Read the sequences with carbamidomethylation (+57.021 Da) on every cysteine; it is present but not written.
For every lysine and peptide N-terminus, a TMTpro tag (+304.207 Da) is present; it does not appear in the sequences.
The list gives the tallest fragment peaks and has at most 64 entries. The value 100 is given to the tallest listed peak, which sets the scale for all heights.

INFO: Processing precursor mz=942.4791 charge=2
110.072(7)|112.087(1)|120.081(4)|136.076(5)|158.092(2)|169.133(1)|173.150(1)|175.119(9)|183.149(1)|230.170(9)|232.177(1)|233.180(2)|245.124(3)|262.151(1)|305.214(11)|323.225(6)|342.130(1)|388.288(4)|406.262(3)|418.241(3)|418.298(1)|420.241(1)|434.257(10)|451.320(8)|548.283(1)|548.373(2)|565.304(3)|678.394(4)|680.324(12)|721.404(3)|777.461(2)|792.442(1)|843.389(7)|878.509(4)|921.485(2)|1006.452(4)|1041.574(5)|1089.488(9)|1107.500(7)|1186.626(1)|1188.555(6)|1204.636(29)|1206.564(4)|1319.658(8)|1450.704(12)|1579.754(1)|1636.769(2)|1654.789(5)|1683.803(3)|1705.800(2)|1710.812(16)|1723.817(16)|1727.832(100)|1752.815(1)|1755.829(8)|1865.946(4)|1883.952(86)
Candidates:
  EMN(deam)YYTVLFGVSR: 98%
Mods: deamidation on N3
Backbone bonds with an ion: 10 of 12
Protein: Citrate synthase (CS, A0A9F2Q3X3)
Location: 419-431
Order not fixed by the main ion series: M2-N3, G10-V11
Assignments: 175.119 -> y_1 +R, 262.151 -> y_2 +S, 418.241 -> y_4 +GV, 678.394 -> y_6 +LF, 777.461 -> y_7 +V, 878.509 -> y_8 +T, 1041.574 -> y_9 +Y, 1204.636 -> y_10 +Y, 1450.704 -> y_12 +MN(deam), 434.257 -> b_1 +E, 680.324 -> b_3 +MN(deam), 843.389 -> b_4 +Y, 1006.452 -> b_5 +Y, 1107.500 -> b_6 +T, 1206.564 -> b_7 +V, 1319.658 -> b_8 +L, 158.092 -> y_1-NH3, 245.124 -> y_2-NH3, 548.283 -> y_5-NH3, 1186.626 -> y_10-H2O, 1089.488 -> b_6-H2O, 1188.555 -> b_7-H2O, 406.262 -> a_1, 1883.952 -> precursor, 112.087 -> R-NH3 immonium, 120.081 -> F immonium, 136.076 -> Y immonium, 305.214 -> tag ion

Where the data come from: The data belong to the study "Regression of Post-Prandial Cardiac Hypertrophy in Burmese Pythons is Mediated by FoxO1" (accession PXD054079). The biological source of the sample is Python bivittatus. The study asks how post-prandial cardiac hypertrophy in Burmese pythons regresses during fasting after a meal. Python ventricular tissue from several feeding timepoints (2 pythons per timepoint, 2 preparations per ventricle) was profiled by TMT-based proteomics alongside transcriptomics, and FoxO1 function was tested in cultured cardiomyocytes treated with post-fed python plasma. Sample conditions: material: heart ventricle tissue; mixed: pooled feeding timepoints (TMT multiplex). Protease: trypsin. MS instrument: Q Exactive HF-X. These are deconvoluted peaks, so an ion of higher charge, the precursor included, can appear at its 1+ m/z.